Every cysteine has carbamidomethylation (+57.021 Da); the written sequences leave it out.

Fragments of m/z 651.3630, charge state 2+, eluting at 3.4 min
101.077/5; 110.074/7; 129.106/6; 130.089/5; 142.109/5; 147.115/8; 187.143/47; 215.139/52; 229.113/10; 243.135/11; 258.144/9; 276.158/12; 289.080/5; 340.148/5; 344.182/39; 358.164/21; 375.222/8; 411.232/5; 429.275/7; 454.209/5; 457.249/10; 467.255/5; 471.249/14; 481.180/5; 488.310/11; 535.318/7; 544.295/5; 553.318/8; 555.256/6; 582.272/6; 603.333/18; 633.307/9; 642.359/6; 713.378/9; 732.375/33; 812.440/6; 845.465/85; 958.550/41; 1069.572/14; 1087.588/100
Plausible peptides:
1. TLEILEDLVEK (0.99)
Elemental formula: C58H100N12O21
Precursor mass error: -0.9 ppm
Explained intensity: 81%
Bond coverage: 9 of 10
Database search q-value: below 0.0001
Precursor neutral mass: 1300.711 Da
Residues whose order the peaks leave open: T1-L2
Marked peaks:
147.115  y1
187.143  a2
215.139  b2
243.135  LE internal
258.144  y2-H2O
276.158  y2
340.148  LED-H2O internal
344.182  b3
358.164  LED internal
375.222  y3
471.249  ILED internal
488.310  y4
544.295  y9++
603.333  y5
642.359  p-H2O++
732.375  y6
845.465  y7
958.550  y8
1069.572  y9-H2O
1087.588  y9

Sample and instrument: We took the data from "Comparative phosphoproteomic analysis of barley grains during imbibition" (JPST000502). Conditions of this sample: organism: Hordeum vulgare; strain: Golden Promise; material: embryo; extract: phosphopeptide enrichment (HAMMOC, titania). Enzyme: trypsin. Acquired on TripleTOF 5600.